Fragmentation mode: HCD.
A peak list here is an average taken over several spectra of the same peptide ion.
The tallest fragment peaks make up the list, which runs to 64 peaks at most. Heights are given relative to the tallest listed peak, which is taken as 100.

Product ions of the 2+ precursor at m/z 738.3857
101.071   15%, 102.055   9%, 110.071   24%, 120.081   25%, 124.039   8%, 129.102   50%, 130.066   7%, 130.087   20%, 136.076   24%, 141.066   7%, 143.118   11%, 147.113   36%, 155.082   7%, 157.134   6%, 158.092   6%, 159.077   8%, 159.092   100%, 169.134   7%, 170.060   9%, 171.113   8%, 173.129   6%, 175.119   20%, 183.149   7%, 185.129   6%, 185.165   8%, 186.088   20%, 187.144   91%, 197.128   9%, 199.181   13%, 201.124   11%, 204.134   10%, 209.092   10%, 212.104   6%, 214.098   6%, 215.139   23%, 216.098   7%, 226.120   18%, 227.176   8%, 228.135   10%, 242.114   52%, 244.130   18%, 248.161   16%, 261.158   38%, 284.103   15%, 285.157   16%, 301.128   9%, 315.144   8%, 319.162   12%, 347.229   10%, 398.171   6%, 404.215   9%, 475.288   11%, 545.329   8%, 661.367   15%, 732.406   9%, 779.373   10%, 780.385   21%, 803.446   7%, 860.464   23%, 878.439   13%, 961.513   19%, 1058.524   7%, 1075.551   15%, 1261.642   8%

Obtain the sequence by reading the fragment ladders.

For precursor m/z 738.3857 and charge 2+: neutral mass 1474.757 Da.

Series: y; read from: C-terminus; start: water plus a proton (19.018):
y1 147.113: +128.095 = K
y2 248.161: +101.048 = T
y3 347.229: +99.068 = V
y4 475.288: +128.059 = Q
y5 661.367: +186.079 = W
y6 732.406: +71.039 = A
y7 803.446: +71.040 = A
y8 860.464: +57.018 = G
y9 961.513: +101.049 = T
y10 1075.551: +114.038 = N
y11 1261.642: +186.091 = W
Interval from the last y ion to the full peptide (MH+): 214.12 = tentatively L/I + T, order unknown

The steps fix <214.12>WNTGAAWQVTK, where a mass stands for residues that they leave open.

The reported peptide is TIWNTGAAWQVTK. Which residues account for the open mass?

Gap 214.12 -> TI (214.132)
Total: 1474.757 Da calculated, 1474.757 Da from the precursor.

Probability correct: 99%
Ion assignments:
101.071 → imm(Q)
129.102 → y1-H2O
130.087 → y1-NH3
147.113 → y1
159.092 → imm(W)
187.144 → a2
197.128 → b2-H2O
215.139 → b2
248.161 → y2
347.229 → y3
475.288 → y4
661.367 → y5
732.406 → y6
803.446 → y7
860.464 → y8
961.513 → y9
1058.524 → y10-NH3
1075.551 → y10
1261.642 → y11